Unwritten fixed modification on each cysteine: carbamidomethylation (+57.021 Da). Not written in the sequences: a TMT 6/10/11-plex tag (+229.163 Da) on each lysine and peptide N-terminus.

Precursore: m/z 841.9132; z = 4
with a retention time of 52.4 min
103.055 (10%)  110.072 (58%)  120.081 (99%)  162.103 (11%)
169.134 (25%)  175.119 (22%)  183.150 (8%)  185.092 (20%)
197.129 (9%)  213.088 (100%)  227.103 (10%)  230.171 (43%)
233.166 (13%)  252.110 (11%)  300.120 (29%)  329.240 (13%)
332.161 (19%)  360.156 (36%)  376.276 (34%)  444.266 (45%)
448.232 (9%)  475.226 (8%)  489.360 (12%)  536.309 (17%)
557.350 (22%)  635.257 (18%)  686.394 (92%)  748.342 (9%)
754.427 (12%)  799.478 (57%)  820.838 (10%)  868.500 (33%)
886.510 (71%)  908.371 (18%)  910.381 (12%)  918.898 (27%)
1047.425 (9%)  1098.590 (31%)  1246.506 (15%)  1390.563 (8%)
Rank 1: VDLEISPDFLAVPVGGHE[Methyl]NSHCICGNER, probability 0.85
Mass error: +1.7 ppm; Explained intensity: 85%; Protein: Pregnancy zone protein (Pzp, Q61838); Residues: 838-865; Protein's organism: Mus musculus; Precursor neutral mass: 3363.624 Da; Order not fixed by the main ion series: P7-D8, F9-V12, P13-V14, G15-E18, N19-H21, G25-E27
Ion assignments: 110.072 -> immonium H, 120.081 -> immonium F, 169.134 -> internal-VP-CO, 175.119 -> y1, 185.092 -> internal-SP, 197.129 -> internal-VP, 213.088 -> internal-PD, 230.171 -> tag ion, 252.110 -> internal-GGH, 300.120 -> internal-SPD, 329.240 -> b1, 360.156 -> internal-PDF, 444.266 -> b2, 448.232 -> internal-PVGGH, 475.226 -> y4, 557.350 -> b3, 635.257 -> y5, 686.394 -> b4, 748.342 -> y6, 799.478 -> b5, 820.838 -> y14^2+, 868.500 -> b6-H2O, 886.510 -> b6, 908.371 -> y7, 910.381 -> y16-NH3^2+, 918.898 -> y16^2+, 1098.590 -> b8, 1246.506 -> y10

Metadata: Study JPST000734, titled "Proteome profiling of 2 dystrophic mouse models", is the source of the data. The specimen is from Mus musculus. Experimental condition: strain: C57BL/6 background; material: tibialis anterior muscle; health: mixed: healthy and Duchenne muscular dystrophy models; time: 80 weeks of age; multiplexed genotypes: wild type, mdx, mdx52 (3 mice each); fraction: IEF fraction 66. The protease here was trypsin. Instrument: Q Exactive (fragmentation by HCD).